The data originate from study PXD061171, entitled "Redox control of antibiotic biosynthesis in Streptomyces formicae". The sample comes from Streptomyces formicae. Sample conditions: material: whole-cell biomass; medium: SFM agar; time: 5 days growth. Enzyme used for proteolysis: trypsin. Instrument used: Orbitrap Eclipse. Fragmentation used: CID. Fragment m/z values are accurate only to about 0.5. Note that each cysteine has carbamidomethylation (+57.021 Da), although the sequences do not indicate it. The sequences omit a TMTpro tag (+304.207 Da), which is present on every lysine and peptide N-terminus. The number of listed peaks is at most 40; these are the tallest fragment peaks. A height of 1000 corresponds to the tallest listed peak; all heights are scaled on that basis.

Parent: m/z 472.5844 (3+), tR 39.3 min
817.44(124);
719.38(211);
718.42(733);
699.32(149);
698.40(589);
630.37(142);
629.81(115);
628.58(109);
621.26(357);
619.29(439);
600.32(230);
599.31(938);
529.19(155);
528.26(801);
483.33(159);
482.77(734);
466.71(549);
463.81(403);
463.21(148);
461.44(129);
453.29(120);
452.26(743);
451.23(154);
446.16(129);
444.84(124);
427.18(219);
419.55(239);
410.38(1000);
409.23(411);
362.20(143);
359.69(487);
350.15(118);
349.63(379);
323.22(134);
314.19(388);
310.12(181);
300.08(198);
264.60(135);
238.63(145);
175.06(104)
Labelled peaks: 175.06 y1 | 264.60 y4^2 | 300.08 y5^2 | 349.63 y6^2 | 362.20 b1 | 409.23 b5^2 | 427.18 y3 | 444.84 b6^2 | 466.71 precursor-H2O^3 | 528.26 y4 | 529.19 y4 isotope | 599.31 y5 | 600.32 y5 isotope | 619.29 b3 | 621.26 b9^2 | 698.40 y6 | 699.32 y6 isotope | 718.42 b4 | 719.38 b4 isotope | 817.44 b5
Best hit: GPCVVATHDR
Est. probability: 99%
Lower-ranked matches: none
Modified residues: only the fixed ones
Precursor error: +0.1 ppm
Bonds covered: 7 of 9
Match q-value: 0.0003
Protein match: ATPase component of ABC transporter (KY5_0005c, A0A291QNM4)
Measured neutral mass: 1414.731 Da